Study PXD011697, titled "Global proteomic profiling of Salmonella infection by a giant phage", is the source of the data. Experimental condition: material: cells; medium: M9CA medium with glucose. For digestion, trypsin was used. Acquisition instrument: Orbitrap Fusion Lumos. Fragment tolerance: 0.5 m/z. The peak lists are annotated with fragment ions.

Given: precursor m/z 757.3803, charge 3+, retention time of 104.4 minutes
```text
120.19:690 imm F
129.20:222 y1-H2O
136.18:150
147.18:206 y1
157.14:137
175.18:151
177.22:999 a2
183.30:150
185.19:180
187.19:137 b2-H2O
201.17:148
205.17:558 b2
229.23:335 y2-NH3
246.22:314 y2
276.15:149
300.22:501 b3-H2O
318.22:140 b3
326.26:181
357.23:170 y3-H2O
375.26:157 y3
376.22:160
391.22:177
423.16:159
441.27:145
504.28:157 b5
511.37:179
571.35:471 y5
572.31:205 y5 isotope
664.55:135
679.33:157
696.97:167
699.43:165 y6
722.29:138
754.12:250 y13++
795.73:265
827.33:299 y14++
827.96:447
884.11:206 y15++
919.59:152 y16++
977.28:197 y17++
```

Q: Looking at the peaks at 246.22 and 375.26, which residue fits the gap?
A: It works out to 129.04, which fits glutamate (E) (residue mass 129.04).

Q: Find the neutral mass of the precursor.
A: (m/z − 1.00728) × 3 = 2269.119 Da.

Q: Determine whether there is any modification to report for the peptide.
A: Yes, the peptide carries carbamidomethylation on C9 and oxidation on M14.

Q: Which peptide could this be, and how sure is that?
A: GFLDAIFDC(cam)ANSLM(ox)KPVEVK, probability 99%

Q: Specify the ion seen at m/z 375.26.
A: m/z 375.26: y3, the last 3 residues (EVK), charge 1+.

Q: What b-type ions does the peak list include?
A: b2, b3 and b5.

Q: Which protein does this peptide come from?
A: Uncharacterized protein (SPN3US_0055, G5DEE8), residues 225 to 244.

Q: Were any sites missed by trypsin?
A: There are none.